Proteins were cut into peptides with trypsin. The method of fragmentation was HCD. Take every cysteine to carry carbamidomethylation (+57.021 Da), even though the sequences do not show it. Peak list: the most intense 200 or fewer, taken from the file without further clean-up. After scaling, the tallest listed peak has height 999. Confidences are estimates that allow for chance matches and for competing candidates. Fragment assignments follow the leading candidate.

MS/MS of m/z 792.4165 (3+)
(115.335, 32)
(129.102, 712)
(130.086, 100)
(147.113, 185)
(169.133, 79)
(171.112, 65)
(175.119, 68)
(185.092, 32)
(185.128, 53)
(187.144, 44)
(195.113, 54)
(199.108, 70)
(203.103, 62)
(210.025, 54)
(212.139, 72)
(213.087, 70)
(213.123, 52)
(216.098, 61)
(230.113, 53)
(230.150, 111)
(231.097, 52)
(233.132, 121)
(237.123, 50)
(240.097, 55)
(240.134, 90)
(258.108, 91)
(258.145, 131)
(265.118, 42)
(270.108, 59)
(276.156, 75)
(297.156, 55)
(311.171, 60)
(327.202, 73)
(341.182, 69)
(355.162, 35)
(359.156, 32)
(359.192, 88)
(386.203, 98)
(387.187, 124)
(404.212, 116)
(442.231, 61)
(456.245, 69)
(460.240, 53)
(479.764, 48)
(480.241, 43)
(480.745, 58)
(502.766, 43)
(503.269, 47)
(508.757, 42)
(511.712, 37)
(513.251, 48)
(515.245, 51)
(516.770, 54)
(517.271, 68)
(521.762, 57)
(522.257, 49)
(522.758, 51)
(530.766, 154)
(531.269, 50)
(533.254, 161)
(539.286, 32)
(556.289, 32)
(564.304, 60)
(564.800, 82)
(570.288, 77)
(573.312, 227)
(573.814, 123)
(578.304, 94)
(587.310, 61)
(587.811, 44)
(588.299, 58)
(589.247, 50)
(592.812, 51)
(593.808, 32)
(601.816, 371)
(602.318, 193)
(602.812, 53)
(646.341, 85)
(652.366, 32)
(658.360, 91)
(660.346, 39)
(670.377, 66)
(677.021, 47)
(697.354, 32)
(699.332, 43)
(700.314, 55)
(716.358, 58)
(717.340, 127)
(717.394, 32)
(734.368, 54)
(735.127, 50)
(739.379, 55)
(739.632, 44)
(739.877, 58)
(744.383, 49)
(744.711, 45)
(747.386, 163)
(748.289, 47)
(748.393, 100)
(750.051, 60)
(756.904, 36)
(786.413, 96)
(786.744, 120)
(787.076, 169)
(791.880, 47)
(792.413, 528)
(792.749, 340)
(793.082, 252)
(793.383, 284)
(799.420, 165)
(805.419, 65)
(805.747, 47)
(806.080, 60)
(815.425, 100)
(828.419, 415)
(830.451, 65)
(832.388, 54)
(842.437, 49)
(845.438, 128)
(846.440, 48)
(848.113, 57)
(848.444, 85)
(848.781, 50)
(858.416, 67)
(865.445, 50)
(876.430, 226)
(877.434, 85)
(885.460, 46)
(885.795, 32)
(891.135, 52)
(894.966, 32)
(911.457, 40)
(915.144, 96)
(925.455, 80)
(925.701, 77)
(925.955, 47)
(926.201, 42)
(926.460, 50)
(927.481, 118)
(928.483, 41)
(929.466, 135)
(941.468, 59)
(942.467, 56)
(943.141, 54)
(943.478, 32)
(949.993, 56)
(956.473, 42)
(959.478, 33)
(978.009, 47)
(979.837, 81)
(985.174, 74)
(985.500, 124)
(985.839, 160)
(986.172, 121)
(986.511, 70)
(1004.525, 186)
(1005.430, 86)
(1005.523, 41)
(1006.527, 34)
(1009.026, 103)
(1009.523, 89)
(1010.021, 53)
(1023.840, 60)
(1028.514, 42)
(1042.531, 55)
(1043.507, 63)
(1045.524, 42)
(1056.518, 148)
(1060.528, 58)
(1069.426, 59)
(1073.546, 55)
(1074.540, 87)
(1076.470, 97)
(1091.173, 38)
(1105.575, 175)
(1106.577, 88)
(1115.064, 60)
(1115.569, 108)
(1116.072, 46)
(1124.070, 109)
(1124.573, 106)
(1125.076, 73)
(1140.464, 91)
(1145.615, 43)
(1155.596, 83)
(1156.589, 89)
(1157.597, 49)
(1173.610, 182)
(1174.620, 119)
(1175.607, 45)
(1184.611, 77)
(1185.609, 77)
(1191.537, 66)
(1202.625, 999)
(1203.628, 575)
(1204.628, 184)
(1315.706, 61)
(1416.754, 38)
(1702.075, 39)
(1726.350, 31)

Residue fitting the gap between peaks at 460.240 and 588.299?
The gap equals 128.059 and corresponds to glutamine (Q), which has a residue mass of 128.059.

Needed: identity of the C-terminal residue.
Lysine (K).

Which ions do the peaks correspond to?
y1 +K	147.11
y2 +E	276.16
y3 +Q	404.21
y4 +E	533.25
y5 +I	646.34
y6 +T	747.39
y7 +E	876.43
y8 +K	1004.53
y8²⁺	502.77
y9 +T	1105.58
y10 +P	1202.63
y10²⁺	601.82
y11 +L	1315.71
y11²⁺	658.36
y12 +T	1416.75
y17²⁺	1009.03
y18²⁺ +E	1073.55
y19²⁺ +T	1124.07
b2 +KT	230.15
b3 +E	359.19
b4 +T	460.24
b5 +Q	588.30
b6 +E	717.34
b7 +K	845.44
b8 +N	959.48
b8²⁺	480.24
b9 +T	1060.53
b9²⁺	530.77
b10 +L	1173.61
b10²⁺	587.31
b15²⁺	865.45
b19²⁺	1115.06
y1-H2O	129.10
y1-NH3	130.09
y2-H2O	258.15
y3-H2O	386.20
y3-NH3	387.19
y4-H2O	515.25
y7-H2O	858.42
y10-H2O	1184.61
y10-NH3	1185.61
y10-H2O²⁺	592.81
y13-H2O²⁺	756.90
y15-H2O²⁺	885.46
y16-NH3²⁺	949.99
b2-H2O	212.14
b2-NH3	213.12
b3-H2O	341.18
b4-H2O	442.23
b5-H2O	570.29
b6-H2O	699.33
b6-NH3	700.31
b8-H2O	941.47
b9-NH3	1043.51
b9-H2O²⁺	521.76
b9-NH3²⁺	522.26
b10-H2O	1155.60
b10-NH3	1156.59
b10-H2O²⁺	578.30
b17-NH3²⁺	978.01
a10	1145.62
prec-H2O³⁺	786.41
prec³⁺	792.41
internal PT-CO	171.11
internal PT	199.11
internal TE-CO	203.10
internal TE-H2O	213.09
internal NT	216.10
internal TQ	230.11
internal TE	231.10
internal QE-H2O	240.10
internal QE	258.11
internal PTK	327.20
internal ETQ	359.16
internal PTKE	456.25
internal PTKETI	670.38
y8²⁺ iso1	503.27
b9-NH3²⁺ iso1	522.76
b9²⁺ iso1	531.27
b10²⁺ iso1	587.81
y10²⁺ iso1	602.32
y6 iso1	748.39
prec-H2O³⁺ iso1	786.74
prec-H2O³⁺ iso2	787.08
prec³⁺ iso1	792.75
prec³⁺ iso2	793.08
b7 iso1	846.44
y7 iso1	877.43
b8-H2O iso1	942.47
b8-H2O iso2	943.48
y8 iso1	1005.52
y8 iso2	1006.53
y17²⁺ iso1	1009.52
y17²⁺ iso2	1010.02
y9 iso1	1106.58
b19²⁺ iso1	1115.57
b19²⁺ iso2	1116.07
y19²⁺ iso1	1124.57
y19²⁺ iso2	1125.08
b10-NH3 iso1	1157.60
b10 iso1	1174.62
y10 iso1	1203.63
y10 iso2	1204.63

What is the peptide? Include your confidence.
1. KTETQEKNTLPTKETIEQEK 0.99

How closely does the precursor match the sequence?
Expected m/z 792.4149; deviation +2.1 ppm.